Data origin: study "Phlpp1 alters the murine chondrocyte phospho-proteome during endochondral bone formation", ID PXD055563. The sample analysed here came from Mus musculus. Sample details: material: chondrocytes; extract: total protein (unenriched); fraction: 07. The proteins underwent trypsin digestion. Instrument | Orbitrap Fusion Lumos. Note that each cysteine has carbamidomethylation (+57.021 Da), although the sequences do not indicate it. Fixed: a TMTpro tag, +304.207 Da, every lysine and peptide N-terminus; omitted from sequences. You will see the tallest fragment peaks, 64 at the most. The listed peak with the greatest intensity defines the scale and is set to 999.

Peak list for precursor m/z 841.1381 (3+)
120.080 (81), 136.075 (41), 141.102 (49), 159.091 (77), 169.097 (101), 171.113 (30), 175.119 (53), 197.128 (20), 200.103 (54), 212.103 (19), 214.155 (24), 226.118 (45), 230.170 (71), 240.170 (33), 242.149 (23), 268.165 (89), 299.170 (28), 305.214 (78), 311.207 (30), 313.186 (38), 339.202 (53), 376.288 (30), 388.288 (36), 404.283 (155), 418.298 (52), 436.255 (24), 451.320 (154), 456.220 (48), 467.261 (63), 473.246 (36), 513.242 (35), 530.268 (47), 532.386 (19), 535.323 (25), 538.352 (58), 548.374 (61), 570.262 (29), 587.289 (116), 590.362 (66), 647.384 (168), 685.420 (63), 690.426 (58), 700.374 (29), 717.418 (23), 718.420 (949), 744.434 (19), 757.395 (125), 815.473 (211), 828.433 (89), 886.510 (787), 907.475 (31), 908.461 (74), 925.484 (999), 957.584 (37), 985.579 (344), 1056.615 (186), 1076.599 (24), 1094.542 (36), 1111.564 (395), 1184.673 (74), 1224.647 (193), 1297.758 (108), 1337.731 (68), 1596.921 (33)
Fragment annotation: 175.119 -> y1 | 473.246 -> y5 | 530.268 -> y6 | 587.289 -> y7 | 700.374 -> y8 | 757.395 -> y9 | 828.433 -> y10 | 925.484 -> y11 | 1111.564 -> y12 | 1224.647 -> y13 | 1337.731 -> y14 | 404.283 -> b1 | 590.362 -> b2 | 647.384 -> b3 | 718.420 -> b4 | 815.473 -> b5 | 886.510 -> b6 | 985.579 -> b7 | 1056.615 -> b8 | 1184.673 -> b9 | 1297.758 -> b10 | 1596.921 -> b12 | 456.220 -> y5-NH3 | 513.242 -> y6-NH3 | 570.262 -> y7-NH3 | 907.475 -> y11-H2O | 908.461 -> y11-NH3 | 1094.542 -> y12-NH3 | 376.288 -> a1 | 690.426 -> a4 | 957.584 -> a7 | 141.102 -> internal AP-CO | 169.097 -> internal AP | 171.113 -> internal AV | 200.103 -> internal AQ | 212.103 -> internal GGP | 214.155 -> internal QL-CO | 226.118 -> internal GAP | 242.149 -> internal QL | 268.165 -> internal PAV | 299.170 -> internal VAQ | 313.186 -> internal AQL | 339.202 -> internal APAV | 467.261 -> internal PAVAQ | 159.091 -> immonium W | 305.214 -> intact tag
Hits: {"VWGAPAVAQLLWPAGLGGPGGSR": 0.99}
Mods: only the fixed ones; Monoisotopic mass: 2520.3926 Da; Matched intensity: 88%; Backbone bonds with an ion: 19 of 22; Protein match: Valine--tRNA ligase (Vars1, Q9Z1Q9); Residues: 69-91; Specificity: one end was not made by the enzyme; Residues whose order the peaks leave open: P19-S22